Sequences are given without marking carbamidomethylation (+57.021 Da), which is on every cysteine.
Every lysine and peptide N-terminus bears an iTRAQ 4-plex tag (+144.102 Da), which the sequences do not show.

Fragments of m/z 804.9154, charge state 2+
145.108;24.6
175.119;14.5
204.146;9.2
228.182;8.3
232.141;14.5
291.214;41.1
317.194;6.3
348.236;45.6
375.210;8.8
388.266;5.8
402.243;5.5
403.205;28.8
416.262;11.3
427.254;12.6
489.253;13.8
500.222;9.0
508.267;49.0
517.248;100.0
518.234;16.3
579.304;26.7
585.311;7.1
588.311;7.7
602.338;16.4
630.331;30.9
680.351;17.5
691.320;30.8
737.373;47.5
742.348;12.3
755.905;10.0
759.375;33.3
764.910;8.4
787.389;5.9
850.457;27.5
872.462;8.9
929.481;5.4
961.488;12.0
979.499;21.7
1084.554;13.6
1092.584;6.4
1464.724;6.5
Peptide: SGNNIELGTACGK
Certainty: 99%
Next best: none
Elemental formula: C60[13C]6H113N19[15N]2O23S
Intensity explained: 78%
Cleavages seen: 11 of 12
Protein match: Large ribosomal subunit protein eL30 (Rpl30, P62889)
Protein positions: 75-87
Protein's organism: Mus musculus
Measured neutral mass: 1607.816 Da
Cleavage: one end was not made by the enzyme
Residues the ladder does not order: G2-N3
Marked peaks: 145.108 -> intact tag | 204.146 -> a(1) | 232.141 -> b(1) | 291.214 -> y(1) | 348.236 -> y(2) | 375.210 -> a(3) | 403.205 -> b(3) | 489.253 -> a(4) | 500.222 -> b(4)-NH3 | 508.267 -> y(3) | 517.248 -> b(4) | 579.304 -> y(4) | 602.338 -> a(5) | 630.331 -> b(5) | 680.351 -> y(5) | 737.373 -> y(6) | 742.348 -> b(6)-NH3 | 759.375 -> b(6) | 850.457 -> y(7) | 872.462 -> b(7) | 929.481 -> b(8) | 961.488 -> y(8)-H2O | 979.499 -> y(8) | 1092.584 -> y(9)

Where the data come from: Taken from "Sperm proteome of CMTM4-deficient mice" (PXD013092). The sample was taken from Mus musculus. Proteins were digested with trypsin. Source instrument: Q Exactive.